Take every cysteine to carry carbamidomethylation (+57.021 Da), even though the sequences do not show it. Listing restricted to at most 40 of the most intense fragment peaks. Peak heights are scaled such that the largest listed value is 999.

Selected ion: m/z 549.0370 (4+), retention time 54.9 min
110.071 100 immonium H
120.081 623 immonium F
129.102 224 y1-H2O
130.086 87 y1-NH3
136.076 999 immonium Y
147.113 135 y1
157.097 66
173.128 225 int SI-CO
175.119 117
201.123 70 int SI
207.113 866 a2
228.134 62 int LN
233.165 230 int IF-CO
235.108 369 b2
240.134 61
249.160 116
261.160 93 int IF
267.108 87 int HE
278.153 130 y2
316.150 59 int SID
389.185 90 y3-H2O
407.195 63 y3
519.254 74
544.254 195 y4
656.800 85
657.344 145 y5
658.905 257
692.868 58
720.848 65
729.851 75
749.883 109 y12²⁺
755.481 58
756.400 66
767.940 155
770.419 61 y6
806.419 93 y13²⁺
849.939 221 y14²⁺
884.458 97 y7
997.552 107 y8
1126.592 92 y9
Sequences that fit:
#1 AYIFSIDEKELNILHEMK	99%
Mods: none; Formula: C100H157N23O30S; Monoisotopic mass: 2192.1187 Da; Precursor mass error: +0.1 ppm; Explained intensity: 82%; Cleavages seen: 13 of 17; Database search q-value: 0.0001; Protein: Integrin alpha-4 (ITGA4, P13612); Residues: 281-298; Taxon: Homo sapiens; Order not shown by the fragments: A1-Y2, I3-F4, D7-K9

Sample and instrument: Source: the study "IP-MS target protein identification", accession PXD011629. Conditions of this sample: material: SDS-PAGE gel band of immunoprecipitate; treatment: immunoprecipitation with monoclonal antibody; extract: antibody pull-down, in-gel digest. Digestion was done with trypsin. Fragment ions were generated by HCD.